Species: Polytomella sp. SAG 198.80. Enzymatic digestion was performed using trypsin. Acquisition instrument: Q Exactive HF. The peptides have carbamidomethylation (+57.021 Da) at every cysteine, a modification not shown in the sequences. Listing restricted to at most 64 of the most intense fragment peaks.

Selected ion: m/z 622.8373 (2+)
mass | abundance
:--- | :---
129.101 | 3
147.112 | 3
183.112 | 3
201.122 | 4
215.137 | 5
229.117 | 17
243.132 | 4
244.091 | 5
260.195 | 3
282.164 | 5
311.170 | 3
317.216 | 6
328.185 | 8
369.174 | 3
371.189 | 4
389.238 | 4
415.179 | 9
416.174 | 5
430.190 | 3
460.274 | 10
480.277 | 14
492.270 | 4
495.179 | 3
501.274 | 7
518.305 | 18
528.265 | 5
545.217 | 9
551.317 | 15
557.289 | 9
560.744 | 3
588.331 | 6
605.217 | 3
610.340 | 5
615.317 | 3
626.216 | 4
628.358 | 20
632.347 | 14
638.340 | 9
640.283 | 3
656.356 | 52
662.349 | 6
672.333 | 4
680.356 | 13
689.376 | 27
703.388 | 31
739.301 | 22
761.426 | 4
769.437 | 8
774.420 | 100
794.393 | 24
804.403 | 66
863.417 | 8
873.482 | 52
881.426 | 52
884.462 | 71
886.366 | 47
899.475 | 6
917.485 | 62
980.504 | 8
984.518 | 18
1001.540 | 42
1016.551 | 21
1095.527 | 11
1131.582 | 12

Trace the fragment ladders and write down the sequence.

Converting the precursor at m/z 622.8373 (2+) to neutral mass gives 1243.660 Da.

The y ladder begins at 19.018 (water plus a proton) and is read from the C-terminus:
y1 147.112: +128.094 = K
y2 260.195: +113.083 = L/I
y3 389.238: +129.043 = E
y4 460.274: +71.036 = A
y5 588.331: +128.057 = Q
y6 689.376: +101.045 = T
y7 804.403: +115.027 = D
y8 917.485: +113.082 = L/I
y9 1016.551: +99.066 = V
y10 1131.582: +115.031 = D
Gap between the last y ion and the whole peptide (MH+): 113.09 = L/I

Here is the b series, read from the N-terminus and starting from a proton (1.007):
b2 229.117: +228.110 = possibly D + L/I, or E + V, or M + P (order not shown)
b3 328.185: +99.068 = V

The match is LDVLDTQAEIK (calculated mass 1243.666 Da). These steps cannot tell L from I.

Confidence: 99%
Peak labels: 147.112 -> y1 +K | 260.195 -> y2 +I | 389.238 -> y3 +E | 460.274 -> y4 +A | 588.331 -> y5 +Q | 689.376 -> y6 +T | 804.403 -> y7 +D | 917.485 -> y8 +L | 1016.551 -> y9 +V | 1131.582 -> y10 +D | 229.117 -> b2 +LD | 328.185 -> b3 +V | 129.101 -> y1-H2O | 899.475 -> y8-H2O | 557.289 -> y10-H2O++ | 201.122 -> a2 | 416.174 -> internal DTQA | 430.190 -> internal TQAE
Apparently also in the isolation window: LEQVAANPFVR, charge 2, m/z 622.34; its peaks: 243.132 -> b2 | 371.189 -> b3 | 518.305 -> y4 | 632.347 -> y5 | 703.388 -> y6 | 774.420 -> y7 | 873.482 -> y8 | 1001.540 -> y9